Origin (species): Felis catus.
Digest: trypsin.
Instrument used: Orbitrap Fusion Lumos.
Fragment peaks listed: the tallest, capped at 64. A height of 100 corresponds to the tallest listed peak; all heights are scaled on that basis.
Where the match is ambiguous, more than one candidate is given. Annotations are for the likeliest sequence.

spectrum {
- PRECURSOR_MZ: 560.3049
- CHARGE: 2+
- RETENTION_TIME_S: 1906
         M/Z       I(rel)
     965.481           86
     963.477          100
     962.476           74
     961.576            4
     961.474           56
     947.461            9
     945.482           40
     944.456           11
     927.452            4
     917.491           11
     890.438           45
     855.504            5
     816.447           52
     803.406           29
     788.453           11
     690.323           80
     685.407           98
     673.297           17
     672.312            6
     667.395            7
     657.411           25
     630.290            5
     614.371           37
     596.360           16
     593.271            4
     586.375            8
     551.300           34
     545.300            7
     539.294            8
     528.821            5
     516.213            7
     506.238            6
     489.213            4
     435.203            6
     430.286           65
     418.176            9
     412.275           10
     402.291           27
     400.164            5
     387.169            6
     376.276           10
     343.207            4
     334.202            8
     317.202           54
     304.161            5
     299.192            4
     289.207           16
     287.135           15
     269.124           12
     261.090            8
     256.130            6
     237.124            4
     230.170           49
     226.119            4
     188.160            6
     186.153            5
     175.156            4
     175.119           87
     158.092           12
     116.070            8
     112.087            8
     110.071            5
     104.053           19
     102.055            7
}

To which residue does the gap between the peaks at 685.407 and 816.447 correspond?
For a gap of 131.040, the match is methionine (M), with residue mass 131.040.

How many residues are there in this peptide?
Residues: 8.

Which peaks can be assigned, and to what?
102.055 [E immonium] | 104.053 [M immonium] | 112.087 [R-17 immonium] | 158.092 [y1-17] | 175.119 [y1] | 230.170 [cleaved tag] | 256.130 [int PSA] | 261.090 [int ME] | 287.135 [y2-17] | 289.207 [a1] | 304.161 [y2] | 317.202 [b1] | 387.169 [int PSAM] | 402.291 [a2] | 412.275 [b2-18] | 418.176 [y3-17] | 430.286 [b2] | 435.203 [y3] | 489.213 [y4-17] | 506.238 [y4] | 516.213 [int PSAME] | 551.300 [parent-18^2+] | 586.375 [a4] | 593.271 [y5] | 596.360 [b4-18] | 614.371 [b4] | 657.411 [a5] | 667.395 [b5-18] | 672.312 [y6-18] | 673.297 [y6-17] | 685.407 [b5] | 690.323 [y6] | 788.453 [a6] | 803.406 [y7] | 816.447 [b6]

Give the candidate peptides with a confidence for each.
(tmt)-SLPSAMER 0.99

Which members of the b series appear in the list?
b1, b2, b4, b5 and b6.

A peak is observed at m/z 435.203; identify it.
At m/z 435.203: y3, corresponding to the last 3 residues (MER), charge 1+.

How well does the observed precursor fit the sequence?
The calculated value is m/z 560.3051, and the resulting error is -0.4 ppm.